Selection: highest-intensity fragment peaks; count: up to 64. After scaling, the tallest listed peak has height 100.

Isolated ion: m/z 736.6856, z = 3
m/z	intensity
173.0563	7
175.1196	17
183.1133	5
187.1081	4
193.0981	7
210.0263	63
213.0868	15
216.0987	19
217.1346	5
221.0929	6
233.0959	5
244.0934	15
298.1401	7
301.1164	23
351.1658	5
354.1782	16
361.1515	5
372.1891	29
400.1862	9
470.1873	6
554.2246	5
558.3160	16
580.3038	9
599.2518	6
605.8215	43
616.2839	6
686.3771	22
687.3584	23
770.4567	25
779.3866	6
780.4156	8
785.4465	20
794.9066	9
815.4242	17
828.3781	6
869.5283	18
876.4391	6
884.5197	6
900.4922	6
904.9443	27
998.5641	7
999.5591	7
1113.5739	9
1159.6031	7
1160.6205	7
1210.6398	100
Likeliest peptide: GAN[+0.9840]GVGYTNYPDNVVQHFVR [fairly confident]
Modifications: deamidation on N3 | Molecular formula: C98H142N28O31 | Calculated monoisotopic mass: 2207.0396 Da | Error: -2.1 ppm | Matched intensity: 64% | Cleavages seen: 14 of 19 | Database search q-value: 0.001 | Observed mass: 2207.035 Da | Residues whose order the peaks leave open: G1-N3, T8-N9, H17-V19
Peak annotations:
| m/z | ion |
|---|---|
| 1210.6398 | y10 |
| 605.8215 | y10++ |
| 372.1891 | a5 |
| 904.9443 | y15++ |
| 301.1164 | b4 |
| 687.3584 | y11++ |
| 686.3771 | y5 |
| 785.4465 | y6 |
| 216.0987 | a3 |
| 175.1196 | y1 |
| 558.3160 | y4 |
| 244.0934 | b3 |
| 213.0868 | internal-PD |
| 1113.5739 | y9 |
| 794.9066 | y13++ |
| 400.1862 | b5 |
| 999.5591 | y8 isotope |
| 998.5641 | y8 |
| 193.0981 | internal-GY-CO |
| 173.0563 | internal-N[+0.9840]G |
| 884.5197 | y7 |
| 876.4391 | y14++ |
| 221.0929 | internal-GY |

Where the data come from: The digestion used trypsin. MS/MS acquired on Q Exactive.